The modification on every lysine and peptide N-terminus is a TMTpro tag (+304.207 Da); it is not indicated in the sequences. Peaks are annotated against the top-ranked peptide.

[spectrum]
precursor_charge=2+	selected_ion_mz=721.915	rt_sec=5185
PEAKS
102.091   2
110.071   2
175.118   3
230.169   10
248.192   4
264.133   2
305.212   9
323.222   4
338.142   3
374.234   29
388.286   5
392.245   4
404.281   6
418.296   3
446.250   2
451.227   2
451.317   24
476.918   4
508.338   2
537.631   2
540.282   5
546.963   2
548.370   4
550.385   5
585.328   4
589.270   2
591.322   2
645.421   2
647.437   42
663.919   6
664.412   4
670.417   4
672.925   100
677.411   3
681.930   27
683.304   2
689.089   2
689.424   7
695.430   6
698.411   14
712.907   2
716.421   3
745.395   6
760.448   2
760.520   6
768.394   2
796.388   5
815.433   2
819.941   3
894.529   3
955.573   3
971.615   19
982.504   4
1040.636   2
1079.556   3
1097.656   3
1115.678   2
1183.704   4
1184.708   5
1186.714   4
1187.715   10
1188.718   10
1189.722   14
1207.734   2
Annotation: y1 +K 451.317, y2 +V 550.385, y3 +P 647.437, y4 +L 760.520, y6 +PN 971.615, b3 +S(ph)PN 683.304, b4 +L 796.388, b3-H3PO4 585.328, b4-H3PO4 698.411, b6-H3PO4 894.529, a4 768.394, parent-H3PO4(2+) 672.925, parent-H2O(2+) 712.907, cleaved tag 305.212
Peptide candidates: {"S(ph)PNLPVK": "firm"}
Mods: phosphorylation on S1
Elemental formula: C50[13C]14H110N11[15N]4O19P
Share of listed intensity explained: 49%
Backbone bonds with an ion: 5 of 6
Stretches of unproven order: P2-N3

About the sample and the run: TMT-labelled peptides enriched for phosphopeptides (pS/pT/pY), fractionated, analysed by LC-MS with a 180 min gradient. Sample conditions: fraction: 7. Cleaved with trypsin. These are HCD spectra.